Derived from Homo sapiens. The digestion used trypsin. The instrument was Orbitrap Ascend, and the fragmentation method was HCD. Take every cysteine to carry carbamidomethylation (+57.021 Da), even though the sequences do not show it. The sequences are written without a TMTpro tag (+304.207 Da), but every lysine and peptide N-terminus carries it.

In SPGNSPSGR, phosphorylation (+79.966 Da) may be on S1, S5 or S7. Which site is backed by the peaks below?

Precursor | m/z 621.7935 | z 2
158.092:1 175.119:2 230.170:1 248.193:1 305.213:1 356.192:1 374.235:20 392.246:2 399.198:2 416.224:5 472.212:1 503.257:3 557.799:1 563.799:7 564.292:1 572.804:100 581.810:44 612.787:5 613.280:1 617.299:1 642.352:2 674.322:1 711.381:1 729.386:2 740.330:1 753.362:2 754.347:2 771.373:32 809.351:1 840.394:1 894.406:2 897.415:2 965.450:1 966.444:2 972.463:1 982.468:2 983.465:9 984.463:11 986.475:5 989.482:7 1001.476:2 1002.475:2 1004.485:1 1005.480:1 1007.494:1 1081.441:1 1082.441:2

Site = S1; peptide = S[Phospho]PGNSPSGR. S1 accounts for y5 at 503.257, y6 at 617.299 and y8 at 771.373, which S5 cannot do. When tested against y4 at 416.224, y5 at 503.257 and y8 at 771.373, the placement at S1 holds and the placement at S7 does not.

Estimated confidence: very strong
Explained peaks:
- 158.09: y1-NH3
- 175.12: y1
- 305.21: tag ion
- 399.20: y4-NH3
- 416.22: y4
- 472.21: b1
- 503.26: y5
- 572.80: parent-H3PO4^2
- 612.79: parent-H2O^2
- 613.28: parent-NH3^2
- 617.30: y6
- 642.35: b4-H3PO4
- 674.32: y7
- 729.39: b5-H3PO4
- 740.33: b4
- 753.36: y8-H2O
- 754.35: y8-NH3
- 771.37: y8
- 809.35: b5-H2O